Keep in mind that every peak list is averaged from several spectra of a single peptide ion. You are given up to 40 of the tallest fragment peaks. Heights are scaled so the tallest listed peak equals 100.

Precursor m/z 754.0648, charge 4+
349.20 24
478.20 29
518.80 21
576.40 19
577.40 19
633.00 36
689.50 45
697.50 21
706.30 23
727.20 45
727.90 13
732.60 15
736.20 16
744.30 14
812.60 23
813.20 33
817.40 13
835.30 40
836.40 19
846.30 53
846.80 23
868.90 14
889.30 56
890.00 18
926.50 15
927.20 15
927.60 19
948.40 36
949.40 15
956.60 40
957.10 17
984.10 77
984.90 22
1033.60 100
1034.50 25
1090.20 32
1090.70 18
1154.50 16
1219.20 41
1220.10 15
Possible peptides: {"HDGHDDDMIDIEDDLDDVIEEVEDSK": "confident, 99%"}
Chemical formula: C122H185N31O56S | Calculated monoisotopic mass: 3012.2302 Da | Explained intensity: 83% | Source protein: Calnexin (Canx, P35565) | Organism: Rattus norvegicus | Order not shown by the fragments: H1-I9
Explained peaks:
b(18) 2+: 1033.60
b(17) 2+: 984.10
b(23) 3+: 889.30
b(22) 3+: 846.30
b(18) 3+: 689.50
b(19) 3+: 727.20
b(21) 2+: 1219.20
b(25) 3+: 956.60
y(7): 835.30
b(11) 2+: 633.00
y(8): 948.40
b(21) 3+: 813.20
b(19) 2+: 1090.20
y(4): 478.20
y(3): 349.20
b(14) 2+: 812.60
y(6): 706.30
b(9) 2+: 518.80
b(12) 2+: 697.50
b(24) 3+: 927.60
y(7) isotope: 836.40
y(5): 577.40
b(10) 2+: 576.40
b(20) 2+: 1154.50
y(8) isotope: 949.40
b(16) 2+: 926.50
y(13)-H2O 2+: 744.30
b(15) 2+: 868.90
y(7)-H2O: 817.40

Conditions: The biological source of the sample is Rattus norvegicus. The fragments were produced by CID. Fragment tolerance: 0.5 m/z.